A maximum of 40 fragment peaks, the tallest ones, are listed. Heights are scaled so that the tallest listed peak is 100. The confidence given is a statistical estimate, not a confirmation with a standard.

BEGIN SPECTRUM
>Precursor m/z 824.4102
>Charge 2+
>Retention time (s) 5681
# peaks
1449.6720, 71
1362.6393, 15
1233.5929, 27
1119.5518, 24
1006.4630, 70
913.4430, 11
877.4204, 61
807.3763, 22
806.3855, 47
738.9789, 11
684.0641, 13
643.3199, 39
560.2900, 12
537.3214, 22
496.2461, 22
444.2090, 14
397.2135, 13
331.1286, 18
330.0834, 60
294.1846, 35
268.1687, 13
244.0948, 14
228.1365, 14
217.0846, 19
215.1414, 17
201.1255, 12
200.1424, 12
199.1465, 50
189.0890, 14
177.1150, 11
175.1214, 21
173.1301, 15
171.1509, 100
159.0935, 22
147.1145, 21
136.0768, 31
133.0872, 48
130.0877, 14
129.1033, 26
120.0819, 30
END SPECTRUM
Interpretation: VVSENLEAYFSDFK
Confidence: 99%
Monoisotopic mass: 1646.7828 Da
Mass error: +14.0 ppm
Backbone bonds with an ion: 11 of 13
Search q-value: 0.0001
Residues whose order the peaks leave open: S11-D12
Assigned peaks: 147.1145 -> y1, 294.1846 -> y2, 496.2461 -> y4, 643.3199 -> y5, 806.3855 -> y6, 877.4204 -> y7, 1006.4630 -> y8, 1119.5518 -> y9, 1233.5929 -> y10, 1362.6393 -> y11, 1449.6720 -> y12, 199.1465 -> b2, 129.1033 -> y1-H2O, 130.0877 -> y1-NH3, 268.1687 -> b3-H2O, 397.2135 -> b4-H2O, 171.1509 -> a2, 189.0890 -> SE-CO internal, 200.1424 -> NL-CO internal, 217.0846 -> SE internal, 228.1365 -> NL internal, 244.0948 -> EN internal, 331.1286 -> SEN internal, 120.0819 -> imm F, 136.0768 -> imm Y

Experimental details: Protease: trypsin. The measurements used Orbitrap Fusion as the mass spectrometer and HCD for fragmentation.